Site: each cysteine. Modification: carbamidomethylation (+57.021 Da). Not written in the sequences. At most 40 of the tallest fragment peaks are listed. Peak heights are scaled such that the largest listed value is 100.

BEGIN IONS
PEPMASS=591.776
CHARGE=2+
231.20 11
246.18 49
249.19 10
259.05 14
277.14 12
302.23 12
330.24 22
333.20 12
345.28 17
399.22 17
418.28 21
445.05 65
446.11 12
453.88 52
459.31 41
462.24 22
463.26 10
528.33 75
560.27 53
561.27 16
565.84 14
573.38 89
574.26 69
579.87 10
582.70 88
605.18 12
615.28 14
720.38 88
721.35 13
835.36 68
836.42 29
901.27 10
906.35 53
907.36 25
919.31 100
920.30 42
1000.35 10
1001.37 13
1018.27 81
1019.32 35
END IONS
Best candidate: EFADCTNVVK
Posterior probability: 99%
Lower-ranked matches: n/a
Molecular formula: C50H79N13O18S | Calculated monoisotopic mass: 1181.5387 Da | Matched intensity: 59% | Backbone bonds with an ion: 7 of 9 | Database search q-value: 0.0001 | Precursor neutral mass: 1181.537 Da | Order taken from the database: E1-F2, V9-K10
Peaks accounted for:
246.18 y(2)
249.19 a(2)
259.05 b(2)-H2O
277.14 b(2)
330.24 b(3)-H2O
345.28 y(3)
418.28 y(7)^2
453.88 y(8)^2
459.31 y(4)
560.27 y(5)
561.27 y(5) iso1
582.70 prec-H2O^2
605.18 b(5)-H2O
720.38 y(6)
721.35 y(6) iso1
835.36 y(7)
836.42 y(7) iso1
906.35 y(8)
907.36 y(8) iso1
919.31 b(8)-H2O
920.30 b(8)-H2O iso1

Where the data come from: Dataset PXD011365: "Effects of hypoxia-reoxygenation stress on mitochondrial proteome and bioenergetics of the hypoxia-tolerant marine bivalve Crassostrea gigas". Source organism: Magallana gigas. Sample details: material: gill mitochondria; extract: phosphoprotein-enriched mitochondrial proteins. Proteolysis was carried out with trypsin. Fragment masses are of low resolution, good to about 0.5 m/z.